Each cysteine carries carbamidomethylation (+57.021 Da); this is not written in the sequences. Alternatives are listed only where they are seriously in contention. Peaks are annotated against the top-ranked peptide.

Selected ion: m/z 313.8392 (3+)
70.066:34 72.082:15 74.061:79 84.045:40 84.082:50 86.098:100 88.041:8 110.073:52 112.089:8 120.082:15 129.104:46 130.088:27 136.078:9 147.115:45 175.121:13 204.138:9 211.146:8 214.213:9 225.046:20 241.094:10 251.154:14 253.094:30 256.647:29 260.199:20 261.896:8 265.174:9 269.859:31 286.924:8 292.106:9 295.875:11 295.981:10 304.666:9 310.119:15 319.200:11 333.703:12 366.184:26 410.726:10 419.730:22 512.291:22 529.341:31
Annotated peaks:
- y1, 147.115
- y1^2+, 74.061
- y3, 319.200
- y5, 529.341
- y5^2+, 265.174
- y6^2+, 333.703
- y8^2+, 419.730
- y1-H2O, 129.104
- y1-NH3, 130.088
- y8-H2O^2+, 410.726
- int(PI), 211.146
- int(DH), 253.094
- int(GDH), 310.119
- immonium P, 70.066
- immonium K-NH3, 84.082
- immonium L/I, 86.098
- immonium D, 88.041
- immonium H, 110.073
Proposed peptides:
1. TGDHPITAK (99%)
Chemical formula: C40H66N12O14
Mass error: +14.5 ppm
Intensity explained: 63%
Backbone bonds with an ion: 5 of 8
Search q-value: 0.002

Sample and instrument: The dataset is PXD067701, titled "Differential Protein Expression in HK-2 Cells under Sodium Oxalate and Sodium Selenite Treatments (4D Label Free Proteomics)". Sample origin: Homo sapiens. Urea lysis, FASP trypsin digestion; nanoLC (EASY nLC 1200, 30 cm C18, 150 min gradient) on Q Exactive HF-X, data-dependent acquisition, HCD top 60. Protease used: trypsin. Note that fragmentation was by HCD.